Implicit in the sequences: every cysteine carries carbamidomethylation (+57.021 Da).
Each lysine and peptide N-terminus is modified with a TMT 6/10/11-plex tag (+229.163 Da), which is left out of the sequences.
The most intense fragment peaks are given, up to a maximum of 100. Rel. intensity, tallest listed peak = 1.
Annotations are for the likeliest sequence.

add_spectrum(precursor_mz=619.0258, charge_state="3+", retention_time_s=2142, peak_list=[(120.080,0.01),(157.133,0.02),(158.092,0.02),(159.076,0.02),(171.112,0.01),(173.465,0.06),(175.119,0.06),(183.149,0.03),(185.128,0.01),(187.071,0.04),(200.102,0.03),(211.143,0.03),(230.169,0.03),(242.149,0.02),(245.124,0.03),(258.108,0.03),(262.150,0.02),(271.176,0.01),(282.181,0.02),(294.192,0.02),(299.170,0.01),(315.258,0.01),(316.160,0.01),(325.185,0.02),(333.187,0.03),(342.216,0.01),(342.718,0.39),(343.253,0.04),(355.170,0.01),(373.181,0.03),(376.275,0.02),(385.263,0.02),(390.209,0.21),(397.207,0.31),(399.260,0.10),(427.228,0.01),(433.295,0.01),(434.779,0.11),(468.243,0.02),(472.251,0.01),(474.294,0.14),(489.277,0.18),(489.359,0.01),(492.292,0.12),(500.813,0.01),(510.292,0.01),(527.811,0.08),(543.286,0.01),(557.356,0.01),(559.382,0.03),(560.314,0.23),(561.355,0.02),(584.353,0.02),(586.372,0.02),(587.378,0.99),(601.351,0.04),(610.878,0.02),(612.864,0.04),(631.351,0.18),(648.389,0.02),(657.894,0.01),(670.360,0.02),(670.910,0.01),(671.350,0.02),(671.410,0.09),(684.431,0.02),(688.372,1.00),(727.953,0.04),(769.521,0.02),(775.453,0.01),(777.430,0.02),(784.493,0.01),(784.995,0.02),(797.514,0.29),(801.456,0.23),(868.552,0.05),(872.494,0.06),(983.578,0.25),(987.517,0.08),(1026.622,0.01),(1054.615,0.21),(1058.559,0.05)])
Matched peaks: LA-CO internal 157.13; y1-NH3 158.09; AS internal 159.08; LG internal 171.11; y1 175.12; LP-CO internal 183.15; LA internal 185.13; AD internal 187.07; GAA internal 200.10; LP internal 211.14; tag ion 230.17; ALG internal 242.15; y2-NH3 245.12; ADA internal 258.11; y2 262.15; PLA internal 282.18; GAAV internal 299.17; a1 315.26; y3-NH3 316.16; y3 333.19; b1 343.25; y4-NH3 373.18; y4 390.21; PLAD internal 397.21; PLADA internal 468.24; y5-NH3 472.25; b2 474.29; y5 489.28; y6-NH3 543.29; a3 559.38; y6 560.31; b3 587.38; y7 631.35; y8-H2O 670.36; y8-NH3 671.35; b4 684.43; y8 688.37; a5 769.52; b5 797.51; y9 801.46; b6 868.55; y10 872.49; b7 983.58; y11 987.52; a8 1026.62; b8 1054.62; y12 1058.56
Best match: IMLPLADALGAAVGASR 0.99
Molecular formula: C79[13C]4H144N21[15N]O23S; Matched intensity: 78%; Backbone bonds with an ion: 16 of 16; Protein's organism: Chaetomium thermophilum; Measured neutral mass: 1854.056 Da; Residues whose order the peaks leave open: none

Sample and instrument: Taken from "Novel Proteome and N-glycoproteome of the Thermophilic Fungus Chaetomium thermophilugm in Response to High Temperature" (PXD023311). Biological source: Thermochaetoides thermophila. The proteins underwent trypsin digestion. Measured on Q Exactive Plus (HCD).